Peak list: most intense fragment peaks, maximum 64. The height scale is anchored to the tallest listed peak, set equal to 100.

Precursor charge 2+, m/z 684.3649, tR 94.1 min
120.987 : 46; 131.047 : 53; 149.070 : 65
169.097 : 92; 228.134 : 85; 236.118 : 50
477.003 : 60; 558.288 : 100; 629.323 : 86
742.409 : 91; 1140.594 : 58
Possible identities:
1) INPATELAPAENK, 0.90
Chemical formula: C59H98N16O21 | Monoisotopic mass: 1366.7092 Da | Species: Physcomitrium patens | Stretches of unproven order: I1-N2, P3-E6, P9-K13
Annotation: 169.097 (internal PA) | 228.134 (b2) | 558.288 (y5) | 629.323 (y6) | 742.409 (y7) | 1140.594 (y11)

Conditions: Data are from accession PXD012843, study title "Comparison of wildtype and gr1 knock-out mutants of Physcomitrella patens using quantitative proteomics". Derived from Physcomitrium patens. Experimental condition: material: protonema; treatment: low light; mixed genotypes: wild type background (plastid roGFP2 sensor line) and gr1 knockout. Peptides were produced with trypsin as the protease. MS2 spectra: HCD, acquired on Q Exactive.